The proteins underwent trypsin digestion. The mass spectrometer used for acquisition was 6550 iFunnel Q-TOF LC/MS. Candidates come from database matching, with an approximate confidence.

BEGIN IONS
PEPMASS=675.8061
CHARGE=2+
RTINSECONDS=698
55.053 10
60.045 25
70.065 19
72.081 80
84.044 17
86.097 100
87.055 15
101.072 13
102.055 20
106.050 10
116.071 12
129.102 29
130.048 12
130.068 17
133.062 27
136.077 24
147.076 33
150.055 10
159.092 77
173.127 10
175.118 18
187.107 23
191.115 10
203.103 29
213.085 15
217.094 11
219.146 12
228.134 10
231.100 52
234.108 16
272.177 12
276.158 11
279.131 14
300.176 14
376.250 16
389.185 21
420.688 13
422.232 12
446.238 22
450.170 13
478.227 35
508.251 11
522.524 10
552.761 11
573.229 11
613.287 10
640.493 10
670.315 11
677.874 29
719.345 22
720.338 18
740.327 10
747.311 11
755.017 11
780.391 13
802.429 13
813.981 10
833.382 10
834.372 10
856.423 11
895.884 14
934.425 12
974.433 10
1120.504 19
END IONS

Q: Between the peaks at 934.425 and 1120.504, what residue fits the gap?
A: Here the gap is 186.079, a match for tryptophan (W) with its residue mass of 186.079.

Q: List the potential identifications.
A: TEWTNPNTMEK
ID confidence: very strong, 99%
Close rivals: none close

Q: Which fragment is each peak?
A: y2 (276.158); y4 (508.251); y6 (719.345); y7 (833.382); y8 (934.425); y9 (1120.504); b2 (231.100); y1-H2O (129.102); b2-H2O (213.085); a2 (203.103); a3 (389.185); Imm-P (70.065); Imm-E-H2O (84.044); Imm-N (87.055); Imm-E (102.055); Imm-W (159.092)

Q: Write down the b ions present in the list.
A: b2.

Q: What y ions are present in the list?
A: y2, y4, y6, y7, y8 and y9.

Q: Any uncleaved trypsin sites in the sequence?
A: No site was missed.

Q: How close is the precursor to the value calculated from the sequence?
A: Calculated m/z: 675.8034; error: +4.1 ppm.